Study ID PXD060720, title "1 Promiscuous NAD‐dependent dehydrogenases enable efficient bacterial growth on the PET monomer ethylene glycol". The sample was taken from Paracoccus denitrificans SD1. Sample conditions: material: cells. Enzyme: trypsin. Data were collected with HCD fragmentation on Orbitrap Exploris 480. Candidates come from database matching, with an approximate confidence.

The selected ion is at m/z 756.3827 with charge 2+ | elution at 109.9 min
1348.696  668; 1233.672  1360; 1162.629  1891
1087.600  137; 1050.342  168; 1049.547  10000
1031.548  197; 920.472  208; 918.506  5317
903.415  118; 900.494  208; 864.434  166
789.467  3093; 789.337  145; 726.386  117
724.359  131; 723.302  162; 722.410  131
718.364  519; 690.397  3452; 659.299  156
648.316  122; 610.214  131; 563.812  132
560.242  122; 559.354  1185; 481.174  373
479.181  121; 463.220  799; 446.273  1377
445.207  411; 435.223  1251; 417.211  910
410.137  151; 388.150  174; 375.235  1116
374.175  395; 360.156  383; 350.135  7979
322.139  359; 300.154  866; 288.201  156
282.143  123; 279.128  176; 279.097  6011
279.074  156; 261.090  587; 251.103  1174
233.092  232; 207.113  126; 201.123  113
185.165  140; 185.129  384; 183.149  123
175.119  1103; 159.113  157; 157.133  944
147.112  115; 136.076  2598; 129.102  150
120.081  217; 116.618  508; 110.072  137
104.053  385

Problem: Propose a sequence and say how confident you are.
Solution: YDAIMEVMLASLR, 99%

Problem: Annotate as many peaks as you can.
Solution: 104.053 = imm M, 136.076 = imm Y, 157.133 = int. AI-CO, 175.119 = y1, 185.129 = int. AI, 201.123 = int. SL, 251.103 = a2, 261.090 = b2-H2O, 279.097 = b2, 288.201 = y2, 300.154 = int. DAI, 322.139 = a3, 350.135 = b3, 360.156 = int. MEV, 374.175 = int. IME, 375.235 = y3, 435.223 = a4, 445.207 = b4-H2O, 446.273 = y4, 463.220 = b4, 559.354 = y5, 690.397 = y6, 723.302 = b6, 789.467 = y7, 900.494 = y8-H2O, 918.506 = y8, 1049.547 = y9, 1162.629 = y10, 1233.672 = y11, 1348.696 = y12

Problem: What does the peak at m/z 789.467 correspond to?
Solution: m/z 789.467 = y7; the last 7 residues (VMLASLR), charge 1+.

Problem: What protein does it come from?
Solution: Lysine--tRNA ligase (lysS, A1B1N2), residues 164 to 176.

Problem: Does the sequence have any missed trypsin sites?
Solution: No missed sites.